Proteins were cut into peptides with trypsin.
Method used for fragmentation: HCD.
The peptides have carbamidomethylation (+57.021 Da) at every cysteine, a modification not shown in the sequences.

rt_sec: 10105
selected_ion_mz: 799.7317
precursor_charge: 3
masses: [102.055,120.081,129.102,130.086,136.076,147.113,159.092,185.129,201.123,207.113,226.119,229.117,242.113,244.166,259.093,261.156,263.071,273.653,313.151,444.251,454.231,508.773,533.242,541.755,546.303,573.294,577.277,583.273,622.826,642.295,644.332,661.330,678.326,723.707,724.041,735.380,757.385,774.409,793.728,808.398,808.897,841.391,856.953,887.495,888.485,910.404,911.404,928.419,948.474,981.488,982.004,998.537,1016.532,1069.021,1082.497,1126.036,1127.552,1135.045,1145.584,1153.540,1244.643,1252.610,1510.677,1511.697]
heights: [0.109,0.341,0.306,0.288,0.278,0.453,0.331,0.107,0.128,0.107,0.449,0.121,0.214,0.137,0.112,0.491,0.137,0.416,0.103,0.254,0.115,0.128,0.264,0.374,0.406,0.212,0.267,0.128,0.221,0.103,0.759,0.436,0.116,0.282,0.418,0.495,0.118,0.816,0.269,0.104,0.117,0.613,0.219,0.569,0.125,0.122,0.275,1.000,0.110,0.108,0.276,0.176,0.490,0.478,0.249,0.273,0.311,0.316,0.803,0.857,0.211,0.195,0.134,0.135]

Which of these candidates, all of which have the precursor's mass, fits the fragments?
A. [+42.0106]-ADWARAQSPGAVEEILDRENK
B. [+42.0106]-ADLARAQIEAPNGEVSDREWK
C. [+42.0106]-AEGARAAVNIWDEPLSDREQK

(A)

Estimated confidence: 99%
Fragment ions:
y1: 147.113
y2: 261.156
y4: 546.303
y4²⁺: 273.653
y5: 661.330
y6: 774.409
y7: 887.495
y7²⁺: 444.251
y8: 1016.532
y8²⁺: 508.773
y9: 1145.584
y9²⁺: 573.294
y10: 1244.643
y10²⁺: 622.826
y13²⁺: 735.380
y19³⁺: 723.707
b5: 642.295
b7: 841.391
b8: 928.419
b10: 1082.497
b10²⁺: 541.755
b11: 1153.540
b11²⁺: 577.277
b12: 1252.610
b14: 1510.677
b19²⁺: 1069.021
b20²⁺: 1126.036
y1-H2O: 129.102
y1-NH3: 130.086
y6-NH3: 757.385
y8-H2O: 998.537
y9-H2O: 1127.552
b8-H2O: 910.404
b8-NH3: 911.404
b10-NH3²⁺: 533.242
p-H2O³⁺: 793.728
internal-VE-CO: 201.123
internal-PGA: 226.119
internal-VE: 229.117
internal-SPG: 242.113
internal-EE: 259.093
internal-QSP: 313.151
internal-PGAVE: 454.231
internal-PGAVEE: 583.273
Imm-E: 102.055
Imm-W: 159.092
y19³⁺ isotope: 724.041